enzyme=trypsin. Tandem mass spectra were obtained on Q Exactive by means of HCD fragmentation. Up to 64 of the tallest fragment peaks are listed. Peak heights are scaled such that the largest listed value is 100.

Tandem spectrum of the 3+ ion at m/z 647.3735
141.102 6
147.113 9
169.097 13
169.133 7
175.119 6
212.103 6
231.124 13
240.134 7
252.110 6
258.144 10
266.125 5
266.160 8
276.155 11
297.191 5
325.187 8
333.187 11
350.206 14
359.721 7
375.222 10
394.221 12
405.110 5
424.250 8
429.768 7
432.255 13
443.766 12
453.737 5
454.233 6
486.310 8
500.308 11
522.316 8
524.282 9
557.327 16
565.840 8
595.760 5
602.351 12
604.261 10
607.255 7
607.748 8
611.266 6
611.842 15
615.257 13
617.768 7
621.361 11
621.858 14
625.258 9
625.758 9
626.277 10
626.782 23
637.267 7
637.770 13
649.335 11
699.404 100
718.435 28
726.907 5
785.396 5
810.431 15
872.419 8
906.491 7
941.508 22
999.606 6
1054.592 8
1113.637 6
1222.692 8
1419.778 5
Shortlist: {"KHQKPVPALNQPGGIVEK": "high, 99%"}
PTMs: none | Formula: C87H146N26O24 | Calculated mass: 1939.1003 Da | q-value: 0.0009 | Stretches of unproven order: K1-H2, P5-V6, P7-A8
Annotated peaks: 141.10 int PA-CO, 147.11 y1, 169.10 int PA, 212.10 int PGG, 258.14 y2-H2O, 266.13 int HQ, 266.16 b2, 276.16 y2, 325.19 int PGGI, 350.21 y7^2+, 359.72 b6^2+, 375.22 y3, 394.22 b3, 443.77 b8^2+, 500.31 b9^2+, 522.32 b4, 524.28 int PALNQ, 557.33 b10^2+, 602.35 y6, 611.84 y12^2+, 621.36 b11^2+, 621.86 b11^2+ iso1, 699.40 y7, 718.44 b6, 726.91 b14^2+, 810.43 y8-NH3, 941.51 y9, 999.61 b9, 1054.59 y10, 1222.69 y12